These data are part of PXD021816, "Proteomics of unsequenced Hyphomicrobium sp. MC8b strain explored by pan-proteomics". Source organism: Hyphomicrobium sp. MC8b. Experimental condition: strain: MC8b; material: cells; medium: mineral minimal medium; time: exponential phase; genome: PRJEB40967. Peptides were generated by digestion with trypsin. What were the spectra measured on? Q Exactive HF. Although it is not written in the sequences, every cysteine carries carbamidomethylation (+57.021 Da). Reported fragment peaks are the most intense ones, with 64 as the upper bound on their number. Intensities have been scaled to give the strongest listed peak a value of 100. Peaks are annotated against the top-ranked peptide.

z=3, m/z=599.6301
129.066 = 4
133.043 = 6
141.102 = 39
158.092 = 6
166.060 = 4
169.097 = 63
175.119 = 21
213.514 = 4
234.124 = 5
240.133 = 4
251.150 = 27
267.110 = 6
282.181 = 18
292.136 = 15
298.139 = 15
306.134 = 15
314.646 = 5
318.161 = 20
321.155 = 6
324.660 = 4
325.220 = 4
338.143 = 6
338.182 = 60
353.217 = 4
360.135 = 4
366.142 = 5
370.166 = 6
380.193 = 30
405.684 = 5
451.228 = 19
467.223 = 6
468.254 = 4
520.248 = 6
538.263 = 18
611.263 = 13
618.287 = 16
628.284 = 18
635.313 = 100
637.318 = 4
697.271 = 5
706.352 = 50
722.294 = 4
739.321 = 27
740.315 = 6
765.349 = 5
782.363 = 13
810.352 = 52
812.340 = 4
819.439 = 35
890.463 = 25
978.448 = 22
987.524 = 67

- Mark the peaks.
  133.04 = immonium C(cam); 141.10 = internal-AP-CO; 158.09 = y1-NH3; 169.10 = internal-AP; 175.12 = y1; 240.13 = internal-APA; 251.15 = b2; 267.11 = internal-HE; 282.18 = internal-PAL; 298.14 = internal-PAE; 306.13 = b5^2+; 318.16 = y5^2+; 321.16 = y2-NH3; 338.14 = internal-HEA; 338.18 = y2; 353.22 = internal-APAL; 360.14 = internal-ACQ; 370.17 = b6^2+; 380.19 = b3; 405.68 = b7^2+; 451.23 = b4; 467.22 = y3; 520.25 = y4-H2O; 538.26 = y4; 611.26 = b5; 618.29 = y5-NH3; 635.31 = y5; 706.35 = y6; 722.29 = b6-NH3; 739.32 = b6; 765.35 = y14-NH3^2+; 782.36 = a7; 810.35 = b7; 819.44 = y7; 890.46 = y8; 978.45 = b9; 987.52 = y9

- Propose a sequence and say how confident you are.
    IHEACQAPALAPAEYR [high]

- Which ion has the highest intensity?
  The peak at m/z 635.313 is y5: the last 5 residues (PAEYR), charge 1+.